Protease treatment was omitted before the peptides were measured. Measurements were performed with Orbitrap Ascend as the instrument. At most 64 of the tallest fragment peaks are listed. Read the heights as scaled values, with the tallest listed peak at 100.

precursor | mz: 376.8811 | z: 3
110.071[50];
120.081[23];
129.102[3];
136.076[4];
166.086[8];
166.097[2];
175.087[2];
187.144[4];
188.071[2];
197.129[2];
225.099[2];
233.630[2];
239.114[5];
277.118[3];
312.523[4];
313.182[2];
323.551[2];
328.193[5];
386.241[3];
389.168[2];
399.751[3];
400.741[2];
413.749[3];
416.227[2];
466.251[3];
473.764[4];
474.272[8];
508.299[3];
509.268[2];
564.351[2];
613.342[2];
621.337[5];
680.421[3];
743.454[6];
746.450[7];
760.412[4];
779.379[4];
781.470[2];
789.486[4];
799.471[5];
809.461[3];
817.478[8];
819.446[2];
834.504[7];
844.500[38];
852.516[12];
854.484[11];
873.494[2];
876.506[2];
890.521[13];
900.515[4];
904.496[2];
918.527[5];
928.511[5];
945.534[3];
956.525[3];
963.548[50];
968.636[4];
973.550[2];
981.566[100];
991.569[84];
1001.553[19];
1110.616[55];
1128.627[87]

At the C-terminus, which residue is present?
F = phenylalanine.

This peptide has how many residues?
9 amino acid residues.

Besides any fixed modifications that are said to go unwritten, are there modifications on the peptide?
None to report.

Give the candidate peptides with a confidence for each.
HTLRVRAEF (confident)

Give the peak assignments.
m/z 110.071: Imm-H
m/z 120.081: Imm-F
m/z 166.086: y1
m/z 239.114: b2
m/z 277.118: y2-H2O
m/z 473.764: b8-NH3++
m/z 508.299: b4
m/z 621.337: y5
m/z 746.450: b6-NH3
m/z 760.412: y6-NH3
m/z 817.478: b7-NH3
m/z 834.504: b7
m/z 873.494: y7-NH3
m/z 890.521: y7
m/z 945.534: b8-H2O
m/z 963.548: b8
m/z 973.550: y8-H2O
m/z 991.569: y8
m/z 1128.627: precursor